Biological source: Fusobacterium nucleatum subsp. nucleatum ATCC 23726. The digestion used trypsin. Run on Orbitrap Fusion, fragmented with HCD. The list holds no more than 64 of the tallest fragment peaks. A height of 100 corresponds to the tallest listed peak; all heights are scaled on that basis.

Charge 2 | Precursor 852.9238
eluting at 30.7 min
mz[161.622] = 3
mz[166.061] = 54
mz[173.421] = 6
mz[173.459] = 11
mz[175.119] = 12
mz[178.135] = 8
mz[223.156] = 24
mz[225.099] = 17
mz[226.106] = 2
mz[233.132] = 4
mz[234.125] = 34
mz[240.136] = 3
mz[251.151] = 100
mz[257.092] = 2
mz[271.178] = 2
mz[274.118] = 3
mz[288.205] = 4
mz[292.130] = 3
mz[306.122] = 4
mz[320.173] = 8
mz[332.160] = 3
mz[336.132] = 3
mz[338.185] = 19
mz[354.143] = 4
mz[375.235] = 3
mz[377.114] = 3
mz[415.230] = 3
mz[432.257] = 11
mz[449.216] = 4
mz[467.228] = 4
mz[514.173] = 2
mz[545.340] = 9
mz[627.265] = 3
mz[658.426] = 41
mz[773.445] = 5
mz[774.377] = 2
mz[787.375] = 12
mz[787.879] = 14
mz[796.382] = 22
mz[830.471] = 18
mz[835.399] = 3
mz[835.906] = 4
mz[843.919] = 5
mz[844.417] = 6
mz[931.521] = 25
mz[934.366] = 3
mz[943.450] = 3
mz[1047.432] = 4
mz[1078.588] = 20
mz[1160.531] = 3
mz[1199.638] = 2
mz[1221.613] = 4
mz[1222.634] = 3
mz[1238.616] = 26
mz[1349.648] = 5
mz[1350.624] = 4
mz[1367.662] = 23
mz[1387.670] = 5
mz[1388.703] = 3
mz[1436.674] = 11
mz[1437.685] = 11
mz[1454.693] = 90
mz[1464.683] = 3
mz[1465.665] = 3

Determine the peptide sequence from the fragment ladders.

The 2+ precursor ion, m/z 852.9238, has neutral mass 1703.833 Da.

y ions in order from the C-terminus, measured from water plus a proton (19.018):
y1 175.119: +156.101 = R
y2 288.205: +113.086 = L/I
y3 375.235: +87.030 = S
y4 432.257: +57.022 = G
y5 545.340: +113.083 = L/I
y6 658.426: +113.086 = L/I
y7 773.445: +115.019 = D
y8 830.471: +57.026 = G
y9 931.521: +101.050 = T
y10 1078.588: +147.067 = F
y11 1238.616: +160.028 = C(+57.02)
y12 1367.662: +129.046 = E
y13 1454.693: +87.031 = S
Delta mass, final y ion to intact peptide (MH+): 250.15 = a gap that may be H + L/I (this step gives no order)

In the b series, reading runs from the N-terminus and begins at a proton (1.007):
b2 251.151: +250.144 = a gap that may be H + L/I (this step gives no order)
b3 338.185: +87.034 = S
b4 467.228: +129.043 = E
b5 627.265: +160.037 = C(+57.02)
b ion 1047.432: +420.167 = a stretch that the mass alone does not identify

Sequence with mass gaps: <250.144>SEC(+57.02)FTGDLLGSLR. Any L could be I.

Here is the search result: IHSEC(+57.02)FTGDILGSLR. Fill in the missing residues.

250.144: IH, 250.143 by calculation
Total: 1703.830 Da calculated, 1703.833 Da from the precursor.

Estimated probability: 0.99
Peak assignments:
175.119: y1
223.156: a2
225.099: internal HS
251.151: b2
271.178: y2-NH3
288.205: y2
320.173: b3-H2O
336.132: internal HSE-H2O
338.185: b3
354.143: internal HSE
375.235: y3
377.114: internal SEC(+57.02)
415.230: y4-NH3
432.257: y4
449.216: b4-H2O
467.228: b4
514.173: internal HSEC(+57.02)
545.340: y5
627.265: b5
658.426: y6
773.445: y7
787.375: y14-H2O^2+
787.879: y14-H2O^2+ iso1
796.382: y14^2+
830.471: y8
843.919: precursor-H2O^2+
844.417: precursor-NH3^2+
931.521: y9
1047.432: b9
1078.588: y10
1238.616: y11
1349.648: y12-H2O
1350.624: y12-NH3
1367.662: y12
1436.674: y13-H2O
1437.685: y13-NH3
1454.693: y13